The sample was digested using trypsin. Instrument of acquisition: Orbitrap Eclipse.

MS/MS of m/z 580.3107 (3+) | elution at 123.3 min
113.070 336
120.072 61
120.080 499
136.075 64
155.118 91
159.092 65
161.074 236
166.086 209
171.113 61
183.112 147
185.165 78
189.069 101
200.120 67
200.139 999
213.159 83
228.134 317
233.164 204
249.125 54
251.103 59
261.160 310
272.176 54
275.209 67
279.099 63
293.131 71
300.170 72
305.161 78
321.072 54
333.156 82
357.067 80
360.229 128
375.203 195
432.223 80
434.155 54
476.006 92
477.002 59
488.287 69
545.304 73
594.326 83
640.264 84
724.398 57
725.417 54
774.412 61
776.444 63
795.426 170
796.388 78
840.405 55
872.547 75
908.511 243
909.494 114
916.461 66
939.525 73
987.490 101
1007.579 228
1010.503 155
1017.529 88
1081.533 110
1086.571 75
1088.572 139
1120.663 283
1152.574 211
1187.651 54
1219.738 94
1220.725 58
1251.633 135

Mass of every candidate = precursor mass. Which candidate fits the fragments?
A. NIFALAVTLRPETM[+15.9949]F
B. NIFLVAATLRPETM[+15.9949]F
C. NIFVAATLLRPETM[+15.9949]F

B, that is, NIFLVAATLRPETM[+15.9949]F. Matching b and y ions: 5 for A, 9 for B and 5 for C.

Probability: 99%
Fragment ions:
| m/z | ion |
|---|---|
| 200.139 | a2 |
| 120.080 | imm F |
| 228.134 | b2 |
| 1152.574 | y10 |
| 166.086 | y1 |
| 375.203 | b3 |
| 1010.503 | y8 |
| 1088.572 | y10-CH4SO |
| 1251.633 | y11 |
| 360.229 | FLV internal |
| 1081.533 | y9 |
| 640.264 | y5 |
| 488.287 | b4 |
| 249.125 | y2-CH4SO |